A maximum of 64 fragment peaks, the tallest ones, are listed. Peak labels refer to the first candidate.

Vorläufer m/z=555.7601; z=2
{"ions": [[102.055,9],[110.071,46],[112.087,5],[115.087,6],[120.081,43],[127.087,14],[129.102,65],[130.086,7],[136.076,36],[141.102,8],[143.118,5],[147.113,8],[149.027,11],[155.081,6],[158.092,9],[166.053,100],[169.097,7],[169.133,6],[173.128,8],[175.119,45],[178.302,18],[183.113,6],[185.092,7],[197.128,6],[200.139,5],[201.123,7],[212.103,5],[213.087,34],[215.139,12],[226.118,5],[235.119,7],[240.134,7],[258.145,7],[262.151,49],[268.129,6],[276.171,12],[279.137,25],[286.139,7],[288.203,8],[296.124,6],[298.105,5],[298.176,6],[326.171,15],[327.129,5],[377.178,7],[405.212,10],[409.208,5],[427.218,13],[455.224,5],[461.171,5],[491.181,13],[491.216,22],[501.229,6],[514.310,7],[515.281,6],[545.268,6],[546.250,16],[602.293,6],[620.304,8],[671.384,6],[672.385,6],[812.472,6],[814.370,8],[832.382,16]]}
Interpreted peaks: 166.05 (y1 +M(ox)) | 279.14 (y2 +I) | 491.22 (y4 +PD) | 276.17 (b2 +FK) | 405.21 (b3 +E) | 620.30 (b5 +NT) | 832.38 (b7 +PD) | 215.14 (y2-CH4SO) | 427.22 (y4-CH4SO) | 602.29 (b5-H2O) | 814.37 (b7-H2O) | 326.17 (internal-PDI) | 102.06 (E immonium) | 120.08 (F immonium)
Best candidate: FKENTPDIM(ox)
Confidence: 99%
PTMs: oxidation on M9; Error: -0.6 ppm; Explained intensity: 34%; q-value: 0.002; Measured neutral mass: 1109.506 Da

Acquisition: organism=Scylla paramamosain. Digested with trypsin. Spectra were acquired by HCD fragmentation; the instrument was Orbitrap Fusion Lumos.